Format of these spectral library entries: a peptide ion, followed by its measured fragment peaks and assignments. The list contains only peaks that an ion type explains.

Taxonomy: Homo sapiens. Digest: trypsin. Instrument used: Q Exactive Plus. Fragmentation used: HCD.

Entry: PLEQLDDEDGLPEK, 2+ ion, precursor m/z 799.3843
102.055 15 <imm. E>
129.102 100 <y1-H2O>
130.086 38 <y1-NH3>
147.113 65 <y1>
183.149 74 <a2>
211.144 48 <b2>
340.187 24 <b3>
373.208 89 <y3>
383.192 34 <DGLP internal>
468.244 17 <b4>
543.309 21 <y5>
902.400 15 <y8>
1017.432 22 <y9>
1130.519 14 <y10>
1387.598 15 <y12>
Chance of being right: 99%